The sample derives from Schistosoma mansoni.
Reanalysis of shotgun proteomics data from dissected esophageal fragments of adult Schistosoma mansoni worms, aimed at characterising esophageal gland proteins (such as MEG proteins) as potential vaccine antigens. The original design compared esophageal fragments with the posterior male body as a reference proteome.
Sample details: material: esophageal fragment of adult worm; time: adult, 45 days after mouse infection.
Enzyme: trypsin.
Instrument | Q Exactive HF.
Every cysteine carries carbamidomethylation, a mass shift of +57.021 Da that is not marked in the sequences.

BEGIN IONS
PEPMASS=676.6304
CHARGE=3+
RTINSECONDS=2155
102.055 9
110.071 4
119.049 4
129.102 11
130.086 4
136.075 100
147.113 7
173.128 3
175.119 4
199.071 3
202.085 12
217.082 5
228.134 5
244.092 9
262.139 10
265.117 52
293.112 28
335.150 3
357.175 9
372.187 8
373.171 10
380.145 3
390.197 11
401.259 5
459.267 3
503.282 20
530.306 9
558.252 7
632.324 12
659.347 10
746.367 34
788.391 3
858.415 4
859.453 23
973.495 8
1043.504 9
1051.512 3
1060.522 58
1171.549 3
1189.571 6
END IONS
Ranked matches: {"YEENLDSTSNSEEAAVNR": 0.90}
Elemental formula: C81H126N24O37 | Monoisotopic mass: 2026.8716 Da | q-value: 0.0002 | Protein: Hsp90 chaperone protein kinase-targeting subunit (G4LZY4) | Protein positions: 136-153 | Organism: Schistosoma mansoni
Explained peaks: 102.055 is imm. E, 136.075 is imm. Y, 175.119 is y1, 265.117 is a2, 293.112 is b2, 357.175 is int. ENL, 459.267 is y4, 530.306 is y5, 659.347 is y6, 788.391 is y7
Likely interfering peptide: YESNLNELQDK [z=2] - 147.113 is y1, 262.139 is y2, 380.145 is b3, 390.197 is y3, 503.282 is y4, 632.324 is y5, 746.367 is y6, 859.453 is y7, 973.495 is y8, 1060.522 is y9, 1189.571 is y10